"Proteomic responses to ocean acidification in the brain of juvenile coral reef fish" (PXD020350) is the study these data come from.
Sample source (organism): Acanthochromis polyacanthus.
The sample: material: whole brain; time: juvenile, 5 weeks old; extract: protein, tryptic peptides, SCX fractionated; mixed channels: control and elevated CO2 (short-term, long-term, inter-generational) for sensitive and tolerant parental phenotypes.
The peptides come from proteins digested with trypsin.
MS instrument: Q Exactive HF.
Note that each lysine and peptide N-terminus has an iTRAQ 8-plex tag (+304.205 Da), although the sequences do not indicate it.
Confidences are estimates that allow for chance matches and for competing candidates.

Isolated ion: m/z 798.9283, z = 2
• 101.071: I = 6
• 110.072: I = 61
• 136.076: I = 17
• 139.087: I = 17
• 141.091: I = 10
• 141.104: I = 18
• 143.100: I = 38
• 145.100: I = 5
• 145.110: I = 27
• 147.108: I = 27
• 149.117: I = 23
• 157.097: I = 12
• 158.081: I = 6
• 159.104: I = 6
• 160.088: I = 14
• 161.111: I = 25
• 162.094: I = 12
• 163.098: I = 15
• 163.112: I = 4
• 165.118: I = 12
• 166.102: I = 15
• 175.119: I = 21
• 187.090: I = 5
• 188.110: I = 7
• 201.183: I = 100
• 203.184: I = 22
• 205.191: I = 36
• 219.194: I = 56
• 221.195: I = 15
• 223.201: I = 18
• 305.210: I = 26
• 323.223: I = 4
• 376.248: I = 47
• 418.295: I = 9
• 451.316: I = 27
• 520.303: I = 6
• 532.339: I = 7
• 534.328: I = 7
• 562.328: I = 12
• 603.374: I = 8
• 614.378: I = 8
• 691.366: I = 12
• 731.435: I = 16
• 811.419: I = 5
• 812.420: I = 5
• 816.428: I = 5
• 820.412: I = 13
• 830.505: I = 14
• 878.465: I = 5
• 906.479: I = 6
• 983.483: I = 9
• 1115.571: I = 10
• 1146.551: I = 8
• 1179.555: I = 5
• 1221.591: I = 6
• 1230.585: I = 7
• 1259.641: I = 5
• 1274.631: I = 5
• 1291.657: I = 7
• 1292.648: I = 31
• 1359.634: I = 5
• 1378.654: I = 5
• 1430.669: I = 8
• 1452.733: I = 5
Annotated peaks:
m/z 376.25: b1
m/z 451.32: y1
m/z 305.21: tag ion
m/z 136.08: Imm-Y
m/z 820.41: b4
m/z 562.33: b2
m/z 691.37: b3
m/z 983.48: b5
m/z 1146.55: b6
m/z 614.38: y2
m/z 534.33: a2
m/z 906.48: y4
m/z 1221.59: y6
Peptide: AWEEYYK (99%)
Formula: C62[13C]14H109N15[15N]2O20
Monoisotopic mass: 1595.8445 Da
Mass error: -1.5 ppm
Explained intensity: 20%
Cleavages seen: 6 of 6
Precursor neutral mass: 1595.842 Da
Order taken from the database: none